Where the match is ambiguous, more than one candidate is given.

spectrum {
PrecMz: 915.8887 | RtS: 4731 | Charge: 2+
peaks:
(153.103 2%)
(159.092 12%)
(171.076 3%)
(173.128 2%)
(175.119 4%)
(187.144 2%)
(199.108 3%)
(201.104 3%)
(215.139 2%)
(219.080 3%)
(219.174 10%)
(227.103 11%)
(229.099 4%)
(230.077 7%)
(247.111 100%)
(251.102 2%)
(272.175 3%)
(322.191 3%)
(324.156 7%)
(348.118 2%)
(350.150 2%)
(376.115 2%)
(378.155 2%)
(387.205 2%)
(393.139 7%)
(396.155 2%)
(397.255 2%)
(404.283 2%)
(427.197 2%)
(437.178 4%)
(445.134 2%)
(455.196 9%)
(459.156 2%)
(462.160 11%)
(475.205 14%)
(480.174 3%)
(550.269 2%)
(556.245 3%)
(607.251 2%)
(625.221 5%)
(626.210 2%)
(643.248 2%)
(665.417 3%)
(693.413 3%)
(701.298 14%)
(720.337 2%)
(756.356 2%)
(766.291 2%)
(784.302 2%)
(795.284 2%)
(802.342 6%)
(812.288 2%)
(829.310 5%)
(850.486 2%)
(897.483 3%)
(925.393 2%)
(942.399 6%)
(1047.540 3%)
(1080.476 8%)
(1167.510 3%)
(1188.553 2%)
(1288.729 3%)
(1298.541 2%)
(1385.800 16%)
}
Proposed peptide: NDYSYWLSTPEPMPM, 99%
Modifications: none
Error: -0.7 ppm
Cleavages seen: 11 of 14
Termini: one end was not made by the enzyme
Stretches of unproven order: N1-D2, P10-E11, P14-M15
Assigned peaks:
247.111  y2
701.298  y6
475.205  y4
159.092  imm W
227.103  int. PE
462.160  b4-H2O
455.196  int. PEPM
230.077  b2
393.139  b3
324.156  int. PEP
942.399  b7
802.342  y7
829.310  b6
625.221  b5-H2O
229.099  y2-H2O
480.174  b4
199.108  int. TP
376.115  b3-NH3
643.248  b5
387.205  int. WLS
378.155  y3
251.102  int. YS
350.150  int. YW
812.288  b6-NH3
1188.553  y10
550.269  int. SYWL
626.210  b5-NH3

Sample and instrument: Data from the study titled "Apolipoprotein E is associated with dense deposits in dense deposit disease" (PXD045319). The specimen is from Homo sapiens. Recorded for this sample: material: laser-microdissected glomeruli (FFPE kidney biopsy); clinical group: dense deposit disease. Digest: trypsin.